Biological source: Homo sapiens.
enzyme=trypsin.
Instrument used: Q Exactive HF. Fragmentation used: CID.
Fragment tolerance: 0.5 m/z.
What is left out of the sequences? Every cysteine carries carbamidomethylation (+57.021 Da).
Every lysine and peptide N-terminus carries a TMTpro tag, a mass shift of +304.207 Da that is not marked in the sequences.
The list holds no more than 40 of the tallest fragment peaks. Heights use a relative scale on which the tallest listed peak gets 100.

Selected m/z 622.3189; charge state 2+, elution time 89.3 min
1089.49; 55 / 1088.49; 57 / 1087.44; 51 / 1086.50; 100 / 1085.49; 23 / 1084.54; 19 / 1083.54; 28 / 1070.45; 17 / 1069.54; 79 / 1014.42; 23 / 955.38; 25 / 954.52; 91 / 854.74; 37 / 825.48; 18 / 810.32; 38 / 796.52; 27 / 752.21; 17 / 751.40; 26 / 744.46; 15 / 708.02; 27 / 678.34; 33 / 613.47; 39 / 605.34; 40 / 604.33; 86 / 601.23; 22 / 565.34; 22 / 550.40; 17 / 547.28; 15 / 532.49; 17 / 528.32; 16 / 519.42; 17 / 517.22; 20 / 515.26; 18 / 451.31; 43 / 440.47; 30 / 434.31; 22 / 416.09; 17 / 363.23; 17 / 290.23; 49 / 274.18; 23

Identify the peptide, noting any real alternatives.
EMLFEDR - very strong, 99%

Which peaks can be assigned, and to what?
y(2) = 290.23, b(1) = 434.31, b(2)-18 = 547.28, b(2) = 565.34, prec-18^2+ = 613.47, b(3) = 678.34, y(6) = 810.32, b(4) = 825.48, b(5) = 954.52, b(5) 13C = 955.38, b(6) = 1069.54, b(6) 13C = 1070.45

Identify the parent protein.
Lysine-specific demethylase RSBN1L (RSBN1L, Q6PCB5), residues 561 to 567.